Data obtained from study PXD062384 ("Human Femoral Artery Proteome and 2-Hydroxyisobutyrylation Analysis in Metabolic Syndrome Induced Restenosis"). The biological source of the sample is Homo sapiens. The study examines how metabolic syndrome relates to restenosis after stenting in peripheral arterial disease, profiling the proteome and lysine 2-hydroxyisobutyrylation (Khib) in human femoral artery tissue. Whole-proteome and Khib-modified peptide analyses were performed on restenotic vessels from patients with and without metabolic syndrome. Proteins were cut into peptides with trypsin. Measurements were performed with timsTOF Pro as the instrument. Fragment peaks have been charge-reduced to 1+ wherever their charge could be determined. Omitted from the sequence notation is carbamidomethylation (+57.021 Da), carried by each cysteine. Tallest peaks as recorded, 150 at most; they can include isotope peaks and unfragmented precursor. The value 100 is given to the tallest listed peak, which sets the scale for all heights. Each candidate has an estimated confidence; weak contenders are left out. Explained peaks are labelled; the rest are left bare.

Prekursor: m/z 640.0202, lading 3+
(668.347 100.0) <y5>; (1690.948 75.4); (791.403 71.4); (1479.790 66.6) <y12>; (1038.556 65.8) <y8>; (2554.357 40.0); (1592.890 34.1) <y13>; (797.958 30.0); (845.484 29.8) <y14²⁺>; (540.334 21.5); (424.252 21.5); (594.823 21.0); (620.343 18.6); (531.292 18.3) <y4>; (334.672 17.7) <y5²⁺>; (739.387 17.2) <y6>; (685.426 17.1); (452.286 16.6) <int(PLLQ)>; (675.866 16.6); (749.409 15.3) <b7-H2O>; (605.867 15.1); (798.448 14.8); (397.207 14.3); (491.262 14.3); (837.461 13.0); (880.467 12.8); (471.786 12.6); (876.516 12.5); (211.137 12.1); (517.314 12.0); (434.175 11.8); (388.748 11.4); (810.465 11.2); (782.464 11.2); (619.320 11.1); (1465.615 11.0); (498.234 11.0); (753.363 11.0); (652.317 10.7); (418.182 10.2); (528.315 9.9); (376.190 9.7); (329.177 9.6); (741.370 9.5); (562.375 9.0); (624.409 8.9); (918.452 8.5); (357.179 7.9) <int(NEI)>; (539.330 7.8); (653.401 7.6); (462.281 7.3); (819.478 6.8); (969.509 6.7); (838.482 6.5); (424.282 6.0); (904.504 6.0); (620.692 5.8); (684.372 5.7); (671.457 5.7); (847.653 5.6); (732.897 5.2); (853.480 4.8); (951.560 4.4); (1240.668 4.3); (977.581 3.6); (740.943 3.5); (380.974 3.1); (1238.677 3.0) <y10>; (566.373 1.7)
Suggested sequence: EVPLLQSLWLAHNEIR, confident
Elemental formula: C88H140N24O24 | Theoretical neutral mass: 1917.0472 Da | Mass error: -4.4 ppm | Cleavages seen: 8 of 15 | Neutral mass: 1917.039 Da